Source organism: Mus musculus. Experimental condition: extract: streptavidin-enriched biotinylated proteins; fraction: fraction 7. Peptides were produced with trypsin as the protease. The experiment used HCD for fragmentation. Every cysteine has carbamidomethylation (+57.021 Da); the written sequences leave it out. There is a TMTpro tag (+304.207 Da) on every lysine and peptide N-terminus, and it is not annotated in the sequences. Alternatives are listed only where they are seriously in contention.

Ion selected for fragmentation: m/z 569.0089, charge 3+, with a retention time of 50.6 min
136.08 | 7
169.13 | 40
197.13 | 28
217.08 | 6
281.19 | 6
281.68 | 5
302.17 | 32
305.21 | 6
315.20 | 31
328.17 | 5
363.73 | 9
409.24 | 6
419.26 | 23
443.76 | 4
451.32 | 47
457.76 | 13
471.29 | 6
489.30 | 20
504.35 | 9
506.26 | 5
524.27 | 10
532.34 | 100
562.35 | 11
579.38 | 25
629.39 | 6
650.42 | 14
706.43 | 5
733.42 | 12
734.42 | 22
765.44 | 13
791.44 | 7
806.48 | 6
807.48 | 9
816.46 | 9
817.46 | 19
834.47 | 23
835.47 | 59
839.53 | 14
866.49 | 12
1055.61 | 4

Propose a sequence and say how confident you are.
NLPPLTDAQK
Chance of being right: 0.99

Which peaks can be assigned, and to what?
217.08 → internal-TD
281.68 → y2-NH3²⁺
305.21 → cleaved tag
419.26 → b1
451.32 → y1
504.35 → a2
524.27 → internal-PPLTD
532.34 → b2
562.35 → y2-NH3
579.38 → y2
629.39 → b3
650.42 → y3
765.44 → y4
839.53 → b5
866.49 → y5
1055.61 → b7

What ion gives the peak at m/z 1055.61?
The ion observed at m/z 1055.61 is b7. It represents the first 7 residues (NLPPLTD), charge 1+.

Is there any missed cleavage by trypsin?
No, none.